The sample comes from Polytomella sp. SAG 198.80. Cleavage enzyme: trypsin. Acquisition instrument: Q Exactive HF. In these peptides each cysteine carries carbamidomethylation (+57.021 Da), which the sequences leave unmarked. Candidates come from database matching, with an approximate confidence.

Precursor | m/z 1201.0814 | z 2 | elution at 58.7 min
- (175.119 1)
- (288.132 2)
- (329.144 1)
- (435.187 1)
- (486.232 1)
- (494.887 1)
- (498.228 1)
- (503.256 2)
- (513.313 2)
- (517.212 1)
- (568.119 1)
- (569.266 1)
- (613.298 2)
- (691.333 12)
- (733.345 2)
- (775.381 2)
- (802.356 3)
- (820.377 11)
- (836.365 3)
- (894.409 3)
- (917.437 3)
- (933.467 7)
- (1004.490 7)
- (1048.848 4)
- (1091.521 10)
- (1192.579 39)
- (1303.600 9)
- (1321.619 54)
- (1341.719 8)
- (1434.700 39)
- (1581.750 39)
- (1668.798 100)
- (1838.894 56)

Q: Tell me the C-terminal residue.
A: Arginine, symbol R.

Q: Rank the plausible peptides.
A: FSAEQGLSFIETSALESTNVDR, probability 0.99

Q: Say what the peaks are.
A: 175.119 y1 +R, 503.256 y4 +NVD, 691.333 y6 +ST, 933.467 y8 +LE, 1004.490 y9 +A, 1091.521 y10 +S, 1192.579 y11 +T, 1321.619 y12 +E, 1434.700 y13 +I, 1668.798 y15 +SF, 1838.894 y17 +GL, 435.187 b4, 733.345 b7 +QGL, 820.377 b8 +S, 1581.750 b15, 486.232 y4-17, 802.356 y7-18, 1303.600 y12-18, 288.132 b3-18, 329.144 int(AEQ)

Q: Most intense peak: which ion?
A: The peak at m/z 1668.798 is the ion y15, which here means the last 15 residues (SFIETSALESTNVDR), charge 1+.

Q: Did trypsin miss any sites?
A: No site was missed.

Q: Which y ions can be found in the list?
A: y1, y4, y6, y8, y9, y10, y11, y12, y13, y15 and y17.